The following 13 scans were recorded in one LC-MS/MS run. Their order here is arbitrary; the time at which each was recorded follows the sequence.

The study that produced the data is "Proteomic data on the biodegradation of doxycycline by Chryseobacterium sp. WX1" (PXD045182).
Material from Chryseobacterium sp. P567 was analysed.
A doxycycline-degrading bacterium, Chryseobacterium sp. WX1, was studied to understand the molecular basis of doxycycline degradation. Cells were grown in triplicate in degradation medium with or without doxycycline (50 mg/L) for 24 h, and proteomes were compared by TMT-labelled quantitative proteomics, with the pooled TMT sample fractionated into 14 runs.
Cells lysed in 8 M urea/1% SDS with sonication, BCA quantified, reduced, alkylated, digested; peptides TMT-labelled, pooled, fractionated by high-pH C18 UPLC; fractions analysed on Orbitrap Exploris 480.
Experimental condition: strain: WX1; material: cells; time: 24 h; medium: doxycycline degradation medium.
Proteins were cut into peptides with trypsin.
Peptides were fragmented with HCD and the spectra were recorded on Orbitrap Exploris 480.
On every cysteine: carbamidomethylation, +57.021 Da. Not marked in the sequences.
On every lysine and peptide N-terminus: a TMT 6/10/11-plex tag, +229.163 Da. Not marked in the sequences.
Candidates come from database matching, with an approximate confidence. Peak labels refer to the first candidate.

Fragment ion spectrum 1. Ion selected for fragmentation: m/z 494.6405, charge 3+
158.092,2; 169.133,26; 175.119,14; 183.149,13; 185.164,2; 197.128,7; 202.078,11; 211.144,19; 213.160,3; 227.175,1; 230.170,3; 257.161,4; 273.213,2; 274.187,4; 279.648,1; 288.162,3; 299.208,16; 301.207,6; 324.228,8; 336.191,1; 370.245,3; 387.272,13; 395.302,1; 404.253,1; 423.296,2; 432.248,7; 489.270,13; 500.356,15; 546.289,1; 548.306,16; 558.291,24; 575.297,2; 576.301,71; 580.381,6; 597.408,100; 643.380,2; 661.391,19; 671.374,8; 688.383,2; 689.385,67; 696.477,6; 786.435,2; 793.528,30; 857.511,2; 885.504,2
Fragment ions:
y1 175.12
y2 274.19
y3 387.27
y4 500.36
y5 597.41
y5²⁺ 299.21
y6 696.48
y7 793.53
b1 301.21
b2 432.25
b3 489.27
b4 576.30
b5 689.39
b6 786.44
b7 885.50
y1-NH3 158.09
y2-NH3 257.16
y3-NH3 370.25
y5-NH3 580.38
b4-H2O 558.29
b5-H2O 671.37
a1 273.21
a2 404.25
a4 548.31
a5 661.39
a7 857.51
internal-PV-CO 169.13
internal-LP-CO 183.15
internal-IV-CO 185.16
internal-PV 197.13
internal-LP 211.14
internal-IV 213.16
internal-LI 227.18
internal-PLI 324.23
internal-VPLI 423.30
whole tag 230.17
Top candidate: AMGSLPVPLIVR [0.99]
Recorded at 41.4 min

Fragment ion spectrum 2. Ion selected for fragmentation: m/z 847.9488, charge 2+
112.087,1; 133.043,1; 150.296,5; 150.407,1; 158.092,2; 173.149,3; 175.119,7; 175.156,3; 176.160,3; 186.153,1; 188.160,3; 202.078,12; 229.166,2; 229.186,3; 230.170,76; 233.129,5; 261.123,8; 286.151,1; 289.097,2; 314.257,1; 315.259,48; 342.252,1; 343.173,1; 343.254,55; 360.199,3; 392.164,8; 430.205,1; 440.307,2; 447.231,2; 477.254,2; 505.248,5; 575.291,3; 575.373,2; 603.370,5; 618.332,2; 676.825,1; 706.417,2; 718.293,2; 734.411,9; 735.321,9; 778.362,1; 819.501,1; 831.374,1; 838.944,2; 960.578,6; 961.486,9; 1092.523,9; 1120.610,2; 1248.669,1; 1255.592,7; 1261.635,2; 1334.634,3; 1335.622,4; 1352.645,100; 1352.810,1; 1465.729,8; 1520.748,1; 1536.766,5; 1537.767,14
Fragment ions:
y1 175.12
y4 360.20
y5 447.23
y6 575.29
y7 735.32
y9 961.49
y10 1092.52
y11 1255.59
y12 1352.65
y12²⁺ 676.83
b1 343.25
b2 440.31
b3 603.37
b4 734.41
b6 960.58
b7 1120.61
b8 1248.67
y1-NH3 158.09
y3-NH3 286.15
y4-NH3 343.17
y5-NH3 430.21
y7-NH3 718.29
y8-NH3 831.37
y12-H2O 1334.63
y12-NH3 1335.62
a1 315.26
a3 575.37
a4 706.42
parent-H2O²⁺ 838.94
internal-PY-CO 233.13
internal-PY 261.12
internal-CQ 289.10
internal-PYM 392.16
internal-PYMI 505.25
internal-PYMII 618.33
internal-PYMIIC 778.36
immonium R-NH3 112.09
immonium C(cam) 133.04
whole tag 230.17
Top candidate: LPYMIICQSGGAR [0.99]
Recorded at 37.7 min

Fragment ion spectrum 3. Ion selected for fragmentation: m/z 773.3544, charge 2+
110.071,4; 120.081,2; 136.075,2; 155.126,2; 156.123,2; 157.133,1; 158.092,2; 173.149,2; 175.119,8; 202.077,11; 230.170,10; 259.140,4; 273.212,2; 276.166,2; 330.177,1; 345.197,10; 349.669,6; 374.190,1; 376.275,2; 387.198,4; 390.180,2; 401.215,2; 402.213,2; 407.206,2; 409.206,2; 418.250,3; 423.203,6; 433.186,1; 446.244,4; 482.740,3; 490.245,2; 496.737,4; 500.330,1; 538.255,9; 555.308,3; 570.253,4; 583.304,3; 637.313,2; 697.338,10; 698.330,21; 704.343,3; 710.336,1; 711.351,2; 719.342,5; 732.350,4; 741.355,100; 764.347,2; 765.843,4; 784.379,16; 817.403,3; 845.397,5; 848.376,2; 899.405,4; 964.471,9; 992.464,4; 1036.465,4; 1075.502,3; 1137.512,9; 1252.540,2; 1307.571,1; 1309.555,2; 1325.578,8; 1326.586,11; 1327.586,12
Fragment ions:
y1 175.12
y2 276.17
y3 407.21
y6 848.38
b1 345.20
b2 446.24
b3 583.30
b4 698.33
b5 845.40
b5²⁺ 423.20
b6 992.46
b6²⁺ 496.74
b7²⁺ 570.25
y1-NH3 158.09
y2-NH3 259.14
y3-NH3 390.18
y4-CH4SO 490.25
y5-CH4SO 637.31
y6-CH4SO 784.38
y7-CH4SO 899.41
y8-CH4SO 1036.47
y9-CH4SO 1137.51
b7-CH4SO 1075.50
b8-H2O 1252.54
a2 418.25
a3 555.31
a5 817.40
a6 964.47
parent-CH4SO²⁺ 741.36
parent-H2O²⁺ 764.35
immonium H 110.07
immonium F 120.08
whole tag 230.17
Top candidate: DTHDFFM[+15.9949]MTR [0.99]
Recorded at 27.8 min

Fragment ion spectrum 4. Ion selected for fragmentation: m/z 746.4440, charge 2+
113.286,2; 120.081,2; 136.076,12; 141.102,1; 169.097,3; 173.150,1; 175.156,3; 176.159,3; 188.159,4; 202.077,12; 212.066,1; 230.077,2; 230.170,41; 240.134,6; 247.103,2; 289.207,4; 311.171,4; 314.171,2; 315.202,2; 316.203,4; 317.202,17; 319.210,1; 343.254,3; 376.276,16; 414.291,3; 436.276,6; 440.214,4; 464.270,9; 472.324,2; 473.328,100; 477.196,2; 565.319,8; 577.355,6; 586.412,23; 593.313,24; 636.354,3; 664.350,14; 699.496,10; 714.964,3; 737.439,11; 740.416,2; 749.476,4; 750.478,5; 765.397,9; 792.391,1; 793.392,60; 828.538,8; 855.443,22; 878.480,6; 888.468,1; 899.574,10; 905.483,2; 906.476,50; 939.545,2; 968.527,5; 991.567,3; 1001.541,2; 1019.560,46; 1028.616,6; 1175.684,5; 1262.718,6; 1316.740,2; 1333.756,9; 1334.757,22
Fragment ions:
y1 376.28
y2 473.33
y3 586.41
y4 699.50
y5 828.54
y6 899.57
y7 1028.62
y8 1175.68
b1 317.20
b2 464.27
b3 593.31
b4 664.35
b5 793.39
b6 906.48
b7 1019.56
b6-H2O 888.47
b7-H2O 1001.54
a1 289.21
a2 436.28
a3 565.32
a4 636.35
a5 765.40
a6 878.48
a7 991.57
parent-H2O²⁺ 737.44
internal-AEI 314.17
internal-FEAE 477.20
immonium F 120.08
whole tag 230.17
Top candidate: SFEAEILPK [0.99]
Recorded at 34.8 min

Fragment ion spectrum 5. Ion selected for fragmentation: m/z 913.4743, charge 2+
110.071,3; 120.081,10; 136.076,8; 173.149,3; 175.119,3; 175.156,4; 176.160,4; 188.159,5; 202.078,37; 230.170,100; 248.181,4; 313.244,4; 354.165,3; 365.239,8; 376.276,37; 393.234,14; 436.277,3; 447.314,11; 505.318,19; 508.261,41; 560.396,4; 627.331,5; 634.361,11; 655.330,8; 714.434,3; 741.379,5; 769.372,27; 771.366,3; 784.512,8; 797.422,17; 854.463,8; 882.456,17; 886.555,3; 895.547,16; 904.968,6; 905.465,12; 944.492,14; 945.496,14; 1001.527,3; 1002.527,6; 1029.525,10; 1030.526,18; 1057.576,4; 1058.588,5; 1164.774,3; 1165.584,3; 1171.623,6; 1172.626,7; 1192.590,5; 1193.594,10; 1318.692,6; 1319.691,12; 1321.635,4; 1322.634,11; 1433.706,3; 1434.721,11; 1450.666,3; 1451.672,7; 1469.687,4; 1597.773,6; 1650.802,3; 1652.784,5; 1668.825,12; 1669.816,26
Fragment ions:
y1 376.28
y2 505.32
y3 634.36
y4 797.42
y5 944.49
y6 1057.58
y7 1171.62
y8 1318.69
y9 1433.71
b1 393.23
b2 508.26
b3 655.33
b4 769.37
b5 882.46
b6 1029.53
b7 1192.59
b8 1321.64
b9 1450.67
a1 365.24
a3 627.33
a4 741.38
a5 854.46
a6 1001.53
parent-NH3²⁺ 904.97
immonium F 120.08
immonium Y 136.08
whole tag 230.17
parent-NH3²⁺ 13C 905.47
y5 13C 945.50
y6 13C 1058.59
y7 13C 1172.63
Top candidate: YDFNLFYEEK [0.99]
Recorded at 40.4 min

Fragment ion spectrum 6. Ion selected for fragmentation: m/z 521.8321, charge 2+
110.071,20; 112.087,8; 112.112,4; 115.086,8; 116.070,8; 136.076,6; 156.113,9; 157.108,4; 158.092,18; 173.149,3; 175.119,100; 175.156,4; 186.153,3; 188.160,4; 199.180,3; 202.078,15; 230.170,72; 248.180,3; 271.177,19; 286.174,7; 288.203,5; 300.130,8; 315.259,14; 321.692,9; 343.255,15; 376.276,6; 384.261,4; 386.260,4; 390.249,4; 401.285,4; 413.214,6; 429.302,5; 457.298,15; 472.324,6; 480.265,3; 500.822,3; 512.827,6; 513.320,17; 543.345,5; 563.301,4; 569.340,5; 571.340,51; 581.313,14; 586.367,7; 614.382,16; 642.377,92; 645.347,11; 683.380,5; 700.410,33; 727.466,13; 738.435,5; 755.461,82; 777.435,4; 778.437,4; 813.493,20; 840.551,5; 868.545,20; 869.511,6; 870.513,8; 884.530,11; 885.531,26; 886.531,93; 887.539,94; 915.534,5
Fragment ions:
y1 175.12
y2 288.20
y3 401.29
y4 472.32
y5 586.37
y6 700.41
b1 343.26
b2 457.30
b3 571.34
b4 642.38
b5 755.46
b6 868.55
y1-H2O 157.11
y1-NH3 158.09
y2-NH3 271.18
y3-NH3 384.26
y5-NH3 569.34
y6-NH3 683.38
b5-NH3 738.44
a1 315.26
a2 429.30
a3 543.35
a4 614.38
a5 727.47
a6 840.55
parent-H2O²⁺ 512.83
parent-NH3²⁺ 513.32
internal-NNA 300.13
internal-NNAL 413.21
immonium R-NH3 112.09
whole tag 230.17
Top candidate: INNALLR [0.99]
Recorded at 26.6 min

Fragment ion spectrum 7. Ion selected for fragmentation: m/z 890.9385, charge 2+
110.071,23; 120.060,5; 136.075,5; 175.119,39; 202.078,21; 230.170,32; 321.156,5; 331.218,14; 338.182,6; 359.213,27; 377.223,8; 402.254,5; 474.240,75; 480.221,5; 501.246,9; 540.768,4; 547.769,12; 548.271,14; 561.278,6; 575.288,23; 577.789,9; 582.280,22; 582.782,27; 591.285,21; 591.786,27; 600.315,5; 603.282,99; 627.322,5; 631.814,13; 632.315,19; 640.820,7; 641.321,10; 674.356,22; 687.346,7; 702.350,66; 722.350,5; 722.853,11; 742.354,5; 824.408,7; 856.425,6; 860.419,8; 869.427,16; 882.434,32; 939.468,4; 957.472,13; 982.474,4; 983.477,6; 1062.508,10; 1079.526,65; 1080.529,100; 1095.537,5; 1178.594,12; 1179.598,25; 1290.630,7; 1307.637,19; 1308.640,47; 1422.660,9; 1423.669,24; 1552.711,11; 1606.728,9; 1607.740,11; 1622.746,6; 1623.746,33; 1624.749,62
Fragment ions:
y1 175.12
y2 338.18
y3 501.25
y4 600.32
y5 687.35
y6 824.41
y8 982.47
y9 1079.53
y10 1178.59
y11 1307.64
y12 1422.66
b1 359.21
b2 474.24
b3 603.28
b4 702.35
b6 856.43
b7 957.47
b8²⁺ 547.77
b9²⁺ 591.29
b10²⁺ 640.82
b11²⁺ 722.35
y2-NH3 321.16
y9-NH3 1062.51
b7-H2O 939.47
b9-H2O²⁺ 582.28
b10-H2O²⁺ 631.81
a1 331.22
a3 575.29
a4 674.36
internal-PGTHS 480.22
immonium H 110.07
immonium Y 136.08
whole tag 230.17
b8²⁺ 13C 548.27
b9-H2O²⁺ 13C 582.78
b9²⁺ 13C 591.79
b10-H2O²⁺ 13C 632.32
b10²⁺ 13C 641.32
Top candidate: EDEVPGTHSVYYR [0.99]
Recorded at 19.3 min

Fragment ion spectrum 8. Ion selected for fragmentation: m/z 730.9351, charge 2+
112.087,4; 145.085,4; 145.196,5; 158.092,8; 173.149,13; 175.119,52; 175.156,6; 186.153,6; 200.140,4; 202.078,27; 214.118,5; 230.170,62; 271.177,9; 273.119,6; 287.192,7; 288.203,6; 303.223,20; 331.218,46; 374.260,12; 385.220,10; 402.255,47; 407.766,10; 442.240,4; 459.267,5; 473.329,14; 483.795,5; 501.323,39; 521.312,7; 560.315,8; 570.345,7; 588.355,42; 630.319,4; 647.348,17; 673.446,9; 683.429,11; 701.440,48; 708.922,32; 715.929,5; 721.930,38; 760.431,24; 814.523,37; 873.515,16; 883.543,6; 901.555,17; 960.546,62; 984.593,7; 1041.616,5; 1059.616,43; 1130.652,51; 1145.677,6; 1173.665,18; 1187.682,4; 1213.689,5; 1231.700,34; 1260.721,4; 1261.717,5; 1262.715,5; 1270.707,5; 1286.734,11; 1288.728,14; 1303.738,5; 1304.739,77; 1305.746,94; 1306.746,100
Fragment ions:
y1 175.12
y2 288.20
y4 459.27
y5 560.32
y6 647.35
y7 760.43
y8 873.52
y9 960.55
y11 1130.65
b1 331.22
b2 402.26
b3 501.32
b4 588.36
b5 701.44
b6 814.52
b7 901.56
b9 1059.62
b10 1173.67
y1-NH3 158.09
y2-NH3 271.18
y3-NH3 385.22
y4-NH3 442.24
y6-NH3 630.32
b4-H2O 570.35
b5-H2O 683.43
b7-H2O 883.54
b8-H2O 984.59
b9-H2O 1041.62
a1 303.22
a2 374.26
a3 473.33
a5 673.45
a10 1145.68
parent-H2O²⁺ 721.93
internal-TGN 273.12
immonium R-NH3 112.09
whole tag 230.17
Top candidate: TAVSILSTGNIR [0.99]
Recorded at 31.3 min

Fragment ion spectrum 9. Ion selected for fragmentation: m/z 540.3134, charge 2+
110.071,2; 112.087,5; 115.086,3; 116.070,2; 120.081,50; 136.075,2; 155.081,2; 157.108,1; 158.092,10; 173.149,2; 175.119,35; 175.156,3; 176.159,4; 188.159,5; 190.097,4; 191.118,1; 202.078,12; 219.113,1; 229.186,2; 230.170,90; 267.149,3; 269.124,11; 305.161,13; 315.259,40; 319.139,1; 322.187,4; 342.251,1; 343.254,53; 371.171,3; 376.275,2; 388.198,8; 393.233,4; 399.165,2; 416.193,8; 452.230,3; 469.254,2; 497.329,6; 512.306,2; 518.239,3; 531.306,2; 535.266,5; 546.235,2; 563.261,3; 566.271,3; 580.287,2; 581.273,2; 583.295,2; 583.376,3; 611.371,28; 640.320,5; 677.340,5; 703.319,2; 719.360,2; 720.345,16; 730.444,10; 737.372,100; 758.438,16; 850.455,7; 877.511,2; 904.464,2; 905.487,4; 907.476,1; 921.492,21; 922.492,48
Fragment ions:
y1 175.12
y2 322.19
y3 469.25
y4 583.30
y5 640.32
y6 737.37
b1 343.25
b3 497.33
b4 611.37
b5 758.44
y1-H2O 157.11
y1-NH3 158.09
y2-NH3 305.16
y3-NH3 452.23
y4-NH3 566.27
y6-NH3 720.35
a1 315.26
a4 583.38
a5 730.44
parent-H2O²⁺ 531.31
internal-PG 155.08
internal-PGN 269.12
internal-GNF 319.14
internal-PGNF 416.19
internal-PGNFF 563.26
immonium R-NH3 112.09
immonium F 120.08
whole tag 230.17
Top candidate: IPGNFFR [0.99]
Recorded at 34.6 min

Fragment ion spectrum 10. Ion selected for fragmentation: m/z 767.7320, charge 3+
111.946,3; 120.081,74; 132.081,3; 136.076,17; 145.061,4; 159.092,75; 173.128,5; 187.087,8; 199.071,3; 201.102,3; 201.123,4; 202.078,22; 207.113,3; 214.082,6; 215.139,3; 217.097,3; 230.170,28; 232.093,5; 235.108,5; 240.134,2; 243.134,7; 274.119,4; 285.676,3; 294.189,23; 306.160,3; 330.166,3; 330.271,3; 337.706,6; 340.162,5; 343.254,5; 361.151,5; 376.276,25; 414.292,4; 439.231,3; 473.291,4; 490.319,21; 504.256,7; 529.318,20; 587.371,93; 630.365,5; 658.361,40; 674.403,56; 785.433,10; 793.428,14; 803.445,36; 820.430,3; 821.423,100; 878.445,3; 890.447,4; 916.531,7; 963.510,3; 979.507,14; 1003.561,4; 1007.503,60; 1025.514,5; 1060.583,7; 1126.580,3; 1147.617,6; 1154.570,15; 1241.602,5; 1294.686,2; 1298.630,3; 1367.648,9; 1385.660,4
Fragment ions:
y1 376.28
y2 490.32
y3 587.37
y3²⁺ 294.19
y4 674.40
y4²⁺ 337.71
y5 803.45
y6 916.53
y7 1003.56
y8 1060.58
y9 1147.62
y10 1294.69
b1 343.25
b2 414.29
b3 529.32
b4 658.36
b5 821.42
b6 1007.50
b7 1154.57
b8 1241.60
b9 1298.63
b10 1385.66
y2-NH3 473.29
y3-NH3²⁺ 285.68
y5-H2O 785.43
b10-H2O 1367.65
a4 630.37
a5 793.43
a6 979.51
a7 1126.58
internal-SG 145.06
internal-SL-CO 173.13
internal-SL 201.12
internal-FS-CO 207.11
internal-SGS-H2O 214.08
internal-LE-CO 215.14
internal-FS-H2O 217.10
internal-SGS 232.09
internal-FS 235.11
internal-LE 243.13
internal-SLE 330.17
immonium F 120.08
immonium Y 136.08
immonium W 159.09
whole tag 230.17
Top candidate: LADEYWFSGSLESPNK [0.99]
Recorded at 40.3 min

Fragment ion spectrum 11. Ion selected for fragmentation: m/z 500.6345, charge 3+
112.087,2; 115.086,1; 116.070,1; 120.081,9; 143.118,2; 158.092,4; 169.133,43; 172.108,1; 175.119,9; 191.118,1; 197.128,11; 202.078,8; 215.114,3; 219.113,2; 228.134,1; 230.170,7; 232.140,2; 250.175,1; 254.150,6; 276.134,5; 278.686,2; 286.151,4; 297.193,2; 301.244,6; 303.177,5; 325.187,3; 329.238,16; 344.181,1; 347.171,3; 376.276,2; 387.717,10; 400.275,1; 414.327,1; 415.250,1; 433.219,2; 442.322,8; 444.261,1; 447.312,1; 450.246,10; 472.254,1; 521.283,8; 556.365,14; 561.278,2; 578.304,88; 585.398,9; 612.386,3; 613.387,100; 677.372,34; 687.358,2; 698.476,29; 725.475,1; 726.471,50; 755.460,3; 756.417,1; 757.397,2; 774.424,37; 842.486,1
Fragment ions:
y1 175.12
y2 232.14
y3 303.18
y4 450.25
y5 521.28
y6 578.30
y7 677.37
y8 774.42
y8²⁺ 387.72
y9²⁺ 444.26
b1 329.24
b2 442.32
b4 556.37
b5 613.39
b6 726.47
y1-NH3 158.09
y2-NH3 215.11
y3-NH3 286.15
y4-NH3 433.22
y6-NH3 561.28
y8-NH3 757.40
a1 301.24
a2 414.33
a6 698.48
internal-PV-CO 169.13
internal-AF-CO 191.12
internal-PV 197.13
internal-AF 219.11
internal-IGG 228.13
internal-PVG 254.15
internal-GAF 276.13
internal-GGLP 325.19
internal-GAFA 347.17
internal-PVGAF 472.25
immonium R-NH3 112.09
immonium F 120.08
whole tag 230.17
Top candidate: VIGGGLPVGAFAGR [0.99]
Recorded at 37.0 min

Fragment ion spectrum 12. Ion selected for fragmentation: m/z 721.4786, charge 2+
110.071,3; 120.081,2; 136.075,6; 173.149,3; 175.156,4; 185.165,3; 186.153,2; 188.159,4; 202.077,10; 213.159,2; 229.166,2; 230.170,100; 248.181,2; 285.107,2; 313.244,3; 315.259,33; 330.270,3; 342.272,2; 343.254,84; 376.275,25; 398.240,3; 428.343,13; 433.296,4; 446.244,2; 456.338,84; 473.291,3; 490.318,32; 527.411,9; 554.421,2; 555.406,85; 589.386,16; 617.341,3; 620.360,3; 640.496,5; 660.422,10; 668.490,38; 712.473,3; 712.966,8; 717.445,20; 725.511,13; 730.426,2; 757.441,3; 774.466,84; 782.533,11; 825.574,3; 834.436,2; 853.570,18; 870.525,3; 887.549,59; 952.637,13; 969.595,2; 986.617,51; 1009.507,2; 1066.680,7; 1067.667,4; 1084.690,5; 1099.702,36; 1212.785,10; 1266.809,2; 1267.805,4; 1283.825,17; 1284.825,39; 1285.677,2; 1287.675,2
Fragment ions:
y1 376.28
y2 490.32
y3 589.39
y4 660.42
y5 717.45
y6 774.47
y7 887.55
y8 986.62
y9 1099.70
b1 343.25
b2 456.34
b3 555.41
b4 668.49
b5 725.51
b6 782.53
b7 853.57
b8 952.64
b9 1066.68
y2-NH3 473.29
y6-NH3 757.44
y7-NH3 870.53
y8-NH3 969.60
a1 315.26
a2 428.34
a3 527.41
a4 640.50
a7 825.57
parent-H2O²⁺ 712.47
parent-NH3²⁺ 712.97
internal-IV-CO 185.17
internal-IV 213.16
whole tag 230.17
Top candidate: LIVIGGAVNK [0.99]
Recorded at 36.5 min

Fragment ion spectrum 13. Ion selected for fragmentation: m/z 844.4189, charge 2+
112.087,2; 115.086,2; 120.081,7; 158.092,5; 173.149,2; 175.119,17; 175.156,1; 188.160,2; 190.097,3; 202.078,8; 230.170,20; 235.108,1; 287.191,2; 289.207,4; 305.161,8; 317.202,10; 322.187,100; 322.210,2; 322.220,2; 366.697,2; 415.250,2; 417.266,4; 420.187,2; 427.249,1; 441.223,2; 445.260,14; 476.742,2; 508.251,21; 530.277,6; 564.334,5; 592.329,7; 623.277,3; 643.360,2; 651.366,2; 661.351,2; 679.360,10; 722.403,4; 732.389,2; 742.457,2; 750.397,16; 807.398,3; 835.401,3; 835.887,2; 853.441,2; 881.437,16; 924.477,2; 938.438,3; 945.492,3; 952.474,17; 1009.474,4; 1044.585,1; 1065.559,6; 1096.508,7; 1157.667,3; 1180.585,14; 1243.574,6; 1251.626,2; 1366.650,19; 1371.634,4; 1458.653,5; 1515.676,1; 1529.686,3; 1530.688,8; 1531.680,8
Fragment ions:
y1 175.12
y2 322.19
y4 508.25
y5 623.28
y7 807.40
y8 938.44
y9 1009.47
y10 1096.51
y11 1243.57
y12 1371.63
b1 317.20
b2 445.26
b3 592.33
b4 679.36
b5 750.40
b6 881.44
b7 952.47
b8 1065.56
b9 1180.59
b10 1251.63
b11 1366.65
y1-NH3 158.09
y2-NH3 305.16
y3-NH3 420.19
b2-H2O 427.25
b4-H2O 661.35
b5-H2O 732.39
a1 289.21
a2 417.27
a3 564.33
a4 651.37
a5 722.40
a6 853.44
a7 924.48
internal-FS 235.11
immonium R-NH3 112.09
immonium F 120.08
whole tag 230.17
Top candidate: SQFSAMAIDADFR [0.99]
Recorded at 35.7 min